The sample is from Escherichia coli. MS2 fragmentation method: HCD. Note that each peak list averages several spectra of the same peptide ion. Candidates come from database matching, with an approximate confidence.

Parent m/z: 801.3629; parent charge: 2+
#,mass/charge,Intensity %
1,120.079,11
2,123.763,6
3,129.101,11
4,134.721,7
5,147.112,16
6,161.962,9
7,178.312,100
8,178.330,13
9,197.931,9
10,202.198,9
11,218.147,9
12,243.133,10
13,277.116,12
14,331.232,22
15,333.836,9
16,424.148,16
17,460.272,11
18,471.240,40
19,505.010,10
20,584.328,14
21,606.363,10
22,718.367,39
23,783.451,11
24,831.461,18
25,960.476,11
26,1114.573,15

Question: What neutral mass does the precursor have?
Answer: Mass (neutral) 1600.711 Da, computed as (m/z − 1.00728) × 2.

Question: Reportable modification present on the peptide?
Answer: Yes, this peptide has oxidation on M3 and oxidation on M5.

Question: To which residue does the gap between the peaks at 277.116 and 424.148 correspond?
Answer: Observed 147.032, residue mass 147.035, matched to methionine (M) with oxidation.

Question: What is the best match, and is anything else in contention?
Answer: FEM(ox)AM(ox)ELGNSEAIK
Assignment confidence: secure

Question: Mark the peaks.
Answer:
* 120.079 = imm F
* 129.101 = y1-H2O
* 147.112 = y1
* 277.116 = b2
* 331.232 = y3
* 424.148 = b3
* 460.272 = y4
* 718.367 = y7
* 831.461 = y8
* 960.476 = y9
* 1114.573 = y11-CH4SO

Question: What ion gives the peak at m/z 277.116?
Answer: m/z 277.116 = b2; the first 2 residues (FE), charge 1+.

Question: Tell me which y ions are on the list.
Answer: y1, y3, y4, y7, y8 and y9.